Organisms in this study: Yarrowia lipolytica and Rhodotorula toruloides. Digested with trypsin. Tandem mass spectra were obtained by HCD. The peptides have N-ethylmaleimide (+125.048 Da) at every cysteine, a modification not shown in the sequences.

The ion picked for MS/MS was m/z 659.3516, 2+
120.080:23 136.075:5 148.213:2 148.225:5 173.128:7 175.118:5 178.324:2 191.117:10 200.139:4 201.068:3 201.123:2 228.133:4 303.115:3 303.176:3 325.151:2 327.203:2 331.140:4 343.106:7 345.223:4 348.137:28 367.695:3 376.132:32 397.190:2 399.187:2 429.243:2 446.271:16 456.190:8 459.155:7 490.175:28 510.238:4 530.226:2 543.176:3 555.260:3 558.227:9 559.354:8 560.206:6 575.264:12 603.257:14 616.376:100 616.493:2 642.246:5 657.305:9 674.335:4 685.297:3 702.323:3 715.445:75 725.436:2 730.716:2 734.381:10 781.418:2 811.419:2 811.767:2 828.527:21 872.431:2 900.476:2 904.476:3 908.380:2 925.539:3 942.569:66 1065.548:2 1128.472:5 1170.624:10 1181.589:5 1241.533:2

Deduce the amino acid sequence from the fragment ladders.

For the precursor at m/z 659.3516 in charge state 2+, the neutral mass is 1316.689 Da.

Series: y; read from: C-terminus; start: water plus a proton (19.018):
y1 175.118: +156.100 = R
y3 345.223: +170.105 = a gap that may be A + V, or G + L/I (this step gives no order)
y4 446.271: +101.048 = T
y5 559.354: +113.083 = L/I
y6 616.376: +57.022 = G
y7 715.445: +99.069 = V
y8 828.527: +113.082 = L/I
y9 942.569: +114.042 = N
y10 1170.624: +228.055 = C(+125.05)
Delta (MH+ - last y): 147.07 = F

b series, reading in from the N-terminus, initial value a proton (1.007):
b2 376.132: +375.125 = a gap that may be C(+125.05) + F (this step gives no order)
b3 490.175: +114.043 = N
b4 603.257: +113.082 = L/I
b5 702.323: +99.066 = V
b7 872.431: +170.108 = a gap that may be A + V, or G + L/I (this step gives no order)

The steps fix FCNLVGLT<170.105>R, where a mass stands for residues that they leave open. I and L are not distinguished.

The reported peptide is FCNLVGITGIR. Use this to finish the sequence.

170.105: GI, 170.106 by calculation
Total: 1316.691 Da calculated, 1316.689 Da from the precursor.

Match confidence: very high, 99%
Assigned peaks: 120.080 -> imm. F, 175.118 -> y(1), 200.139 -> NL-CO internal, 228.133 -> NL internal, 327.203 -> NLV internal, 343.106 -> CN internal, 345.223 -> y(3), 348.137 -> a(2), 376.132 -> b(2), 429.243 -> y(4)-NH3, 446.271 -> y(4), 456.190 -> CNL internal, 490.175 -> b(3), 555.260 -> CNLV internal, 559.354 -> y(5), 575.264 -> a(4), 603.257 -> b(4), 616.376 -> y(6), 674.335 -> a(5), 685.297 -> b(5)-NH3, 702.323 -> b(5), 715.445 -> y(7), 828.527 -> y(8), 872.431 -> b(7), 925.539 -> y(9)-NH3, 942.569 -> y(9), 1170.624 -> y(10)